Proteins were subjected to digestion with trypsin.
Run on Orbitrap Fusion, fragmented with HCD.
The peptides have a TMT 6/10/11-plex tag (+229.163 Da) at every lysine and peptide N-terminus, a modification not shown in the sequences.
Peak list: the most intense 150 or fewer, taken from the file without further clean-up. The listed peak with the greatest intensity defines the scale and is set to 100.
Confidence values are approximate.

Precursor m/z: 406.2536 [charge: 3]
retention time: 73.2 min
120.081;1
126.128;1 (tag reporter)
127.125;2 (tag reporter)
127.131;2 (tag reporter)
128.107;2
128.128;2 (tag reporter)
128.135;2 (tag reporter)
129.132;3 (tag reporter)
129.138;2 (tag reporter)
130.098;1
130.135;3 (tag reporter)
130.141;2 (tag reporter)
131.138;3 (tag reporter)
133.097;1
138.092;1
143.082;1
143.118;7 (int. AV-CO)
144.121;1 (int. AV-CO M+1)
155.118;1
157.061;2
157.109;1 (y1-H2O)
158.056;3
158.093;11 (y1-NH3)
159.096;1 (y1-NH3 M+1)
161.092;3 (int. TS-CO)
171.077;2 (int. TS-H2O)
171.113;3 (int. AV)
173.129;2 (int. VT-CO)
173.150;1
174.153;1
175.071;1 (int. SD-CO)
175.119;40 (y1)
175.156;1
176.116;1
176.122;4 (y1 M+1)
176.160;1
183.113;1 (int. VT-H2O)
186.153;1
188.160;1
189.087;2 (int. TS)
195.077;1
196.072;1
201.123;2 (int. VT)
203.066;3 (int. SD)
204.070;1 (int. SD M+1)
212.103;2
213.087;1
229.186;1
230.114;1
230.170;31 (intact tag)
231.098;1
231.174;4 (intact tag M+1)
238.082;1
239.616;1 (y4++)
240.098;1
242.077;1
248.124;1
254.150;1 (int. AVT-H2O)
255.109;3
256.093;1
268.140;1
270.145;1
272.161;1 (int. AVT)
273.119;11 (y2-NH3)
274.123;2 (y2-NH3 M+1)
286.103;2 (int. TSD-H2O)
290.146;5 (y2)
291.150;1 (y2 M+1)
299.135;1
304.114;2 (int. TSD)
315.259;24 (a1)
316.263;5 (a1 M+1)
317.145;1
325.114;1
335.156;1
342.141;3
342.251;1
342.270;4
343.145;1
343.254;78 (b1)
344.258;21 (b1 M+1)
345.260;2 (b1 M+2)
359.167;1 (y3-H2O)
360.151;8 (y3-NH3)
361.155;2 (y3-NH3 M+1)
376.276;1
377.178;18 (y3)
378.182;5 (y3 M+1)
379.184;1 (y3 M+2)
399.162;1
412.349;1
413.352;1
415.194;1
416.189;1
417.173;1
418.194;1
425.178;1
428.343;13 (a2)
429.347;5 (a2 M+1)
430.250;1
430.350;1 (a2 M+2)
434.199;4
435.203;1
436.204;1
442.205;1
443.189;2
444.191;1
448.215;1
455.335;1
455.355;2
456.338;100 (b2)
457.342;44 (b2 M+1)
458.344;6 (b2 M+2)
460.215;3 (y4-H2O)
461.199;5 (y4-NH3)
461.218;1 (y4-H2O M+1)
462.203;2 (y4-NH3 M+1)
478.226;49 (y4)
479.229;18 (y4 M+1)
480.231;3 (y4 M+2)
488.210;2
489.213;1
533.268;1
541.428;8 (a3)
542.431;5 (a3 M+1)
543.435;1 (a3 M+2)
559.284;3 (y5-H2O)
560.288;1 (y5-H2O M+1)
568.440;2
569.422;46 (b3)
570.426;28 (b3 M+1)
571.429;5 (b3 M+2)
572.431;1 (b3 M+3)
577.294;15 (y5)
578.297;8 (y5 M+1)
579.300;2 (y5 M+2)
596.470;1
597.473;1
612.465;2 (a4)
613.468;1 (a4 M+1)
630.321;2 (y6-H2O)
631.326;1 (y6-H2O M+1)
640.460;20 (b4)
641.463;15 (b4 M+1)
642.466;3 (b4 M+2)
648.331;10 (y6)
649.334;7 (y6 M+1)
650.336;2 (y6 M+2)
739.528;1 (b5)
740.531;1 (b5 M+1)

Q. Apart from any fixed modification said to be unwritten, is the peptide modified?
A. No.

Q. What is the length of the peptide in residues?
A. 9 residues in total.

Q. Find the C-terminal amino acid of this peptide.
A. Arginine (R).

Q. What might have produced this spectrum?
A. LLIAVTSDR (very strong, 99%)